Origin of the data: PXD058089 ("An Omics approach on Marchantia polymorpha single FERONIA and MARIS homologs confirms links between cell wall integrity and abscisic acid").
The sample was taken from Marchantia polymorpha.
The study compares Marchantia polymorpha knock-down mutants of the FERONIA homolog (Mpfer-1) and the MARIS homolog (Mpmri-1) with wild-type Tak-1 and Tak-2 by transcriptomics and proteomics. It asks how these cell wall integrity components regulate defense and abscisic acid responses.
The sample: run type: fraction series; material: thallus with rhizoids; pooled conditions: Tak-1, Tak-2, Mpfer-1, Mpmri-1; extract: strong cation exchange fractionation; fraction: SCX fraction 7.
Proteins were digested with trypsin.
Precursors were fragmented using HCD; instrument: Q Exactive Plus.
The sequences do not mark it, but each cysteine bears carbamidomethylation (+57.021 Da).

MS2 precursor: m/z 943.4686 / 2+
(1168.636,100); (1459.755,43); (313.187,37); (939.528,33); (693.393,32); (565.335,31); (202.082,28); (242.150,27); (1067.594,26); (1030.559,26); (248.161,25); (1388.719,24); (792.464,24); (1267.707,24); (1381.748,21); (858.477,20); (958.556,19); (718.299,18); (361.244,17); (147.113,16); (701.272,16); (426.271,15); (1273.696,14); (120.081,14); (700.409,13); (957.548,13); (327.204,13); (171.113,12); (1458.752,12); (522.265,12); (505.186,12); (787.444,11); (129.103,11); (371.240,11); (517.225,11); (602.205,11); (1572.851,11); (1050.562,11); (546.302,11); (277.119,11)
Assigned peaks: y10 = 1168.64, y8 = 939.53, y6 = 693.39, y5 = 565.34, b2 = 202.08, y9 = 1067.59, y2 = 248.16, y7 = 792.46, y11 = 1267.71, y12 = 1381.75, b7 = 718.30, y3 = 361.24, y1 = 147.11, b7-NH3 = 701.27, imm. F = 120.08, b5 = 505.19, y1-H2O = 129.10, b6-NH3 = 602.21, y9-NH3 = 1050.56
Sequences that fit:
1. SNSDTNVTQFVQGFITK [99%]
Modified residues: none; Elemental formula: C82H128N22O29; Calculated monoisotopic mass: 1884.9218 Da; Bonds covered: 12 of 16; Order taken from the database: S1-N2, S3-T5, G13-F14
Further peaks fit a co-eluting peptide: VAAAIADSDIVAAAVLSGNR (2+, m/z 942.52): b2 = 171.11, b3 = 242.15, b4 = 313.19, b5 = 426.27, y5 = 546.30, y8 = 787.44, y9 = 858.48, y10 = 957.55, y15 = 1458.75